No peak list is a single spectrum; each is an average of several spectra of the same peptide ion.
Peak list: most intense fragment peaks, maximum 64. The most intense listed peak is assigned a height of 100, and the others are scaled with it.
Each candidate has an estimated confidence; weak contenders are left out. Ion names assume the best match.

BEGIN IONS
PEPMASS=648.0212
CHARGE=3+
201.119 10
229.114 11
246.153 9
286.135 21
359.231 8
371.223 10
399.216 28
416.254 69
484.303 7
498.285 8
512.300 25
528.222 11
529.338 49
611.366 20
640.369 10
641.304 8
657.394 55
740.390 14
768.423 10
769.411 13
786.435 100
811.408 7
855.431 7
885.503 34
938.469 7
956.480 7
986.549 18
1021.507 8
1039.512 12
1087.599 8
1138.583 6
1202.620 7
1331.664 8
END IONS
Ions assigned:
a2 201.119
b2 229.114
y2 246.153
b3 286.135
y3 359.231
a4 371.223
b4 399.216
y4 416.254
a5 484.303
b5 512.300
y5 529.338
b6 611.366
y6-NH3 640.369
y6 657.394
y7-H2O 768.423
y7-NH3 769.411
y7 786.435
b8 855.431
y8 885.503
b9-H2O 938.469
b9 956.480
y9 986.549
b10-H2O 1039.512
y10 1087.599
b11-H2O 1138.583
y11 1202.620
y12 1331.664
Possible peptides:
* DLGLLVEDTTVEQLGIAR, almost certain
Elemental formula: C84H144N22O30; Calculated mass: 1941.0419 Da; Matched intensity: 91%; Backbone bonds with an ion: 15 of 17; Order not shown by the fragments: D1-L2, A17-R18

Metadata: This sample is of Zea mays origin. Peptide fragmentation: CID.